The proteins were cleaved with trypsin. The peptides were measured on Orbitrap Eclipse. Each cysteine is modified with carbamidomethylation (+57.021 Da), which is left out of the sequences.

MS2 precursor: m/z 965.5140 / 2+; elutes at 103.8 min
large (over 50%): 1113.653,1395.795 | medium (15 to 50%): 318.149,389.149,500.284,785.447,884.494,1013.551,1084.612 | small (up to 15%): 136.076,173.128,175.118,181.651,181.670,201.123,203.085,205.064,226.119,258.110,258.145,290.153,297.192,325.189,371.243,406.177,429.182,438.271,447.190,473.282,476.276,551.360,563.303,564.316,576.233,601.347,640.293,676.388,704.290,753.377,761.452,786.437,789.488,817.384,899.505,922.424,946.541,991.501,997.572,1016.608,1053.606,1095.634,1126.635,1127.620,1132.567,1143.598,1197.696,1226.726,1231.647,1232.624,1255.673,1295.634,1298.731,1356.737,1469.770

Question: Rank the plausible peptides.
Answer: M(+15.99)GLEEQLPGGILLSTVEK
Est. probability: 0.99

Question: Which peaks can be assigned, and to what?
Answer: b2 205.06; y2-H2O 258.15; a3 290.15; b3 318.15; LPGG internal 325.19; b4-H2O 429.18; PGGIL internal 438.27; b4 447.19; y4 476.28; y10-NH3++ 500.28; PGGILL internal 551.36; y5 563.30; b5 576.23; b6-CH4SO 640.29; y6 676.39; b6 704.29; b7-CH4SO 753.38; b7 817.38; y10 1016.61; y11-H2O 1095.63; y11 1113.65; y12 1226.73

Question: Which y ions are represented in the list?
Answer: y4, y5, y6, y10, y11 and y12.

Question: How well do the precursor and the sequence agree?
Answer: Computed m/z 965.5137, giving +0.3 ppm error.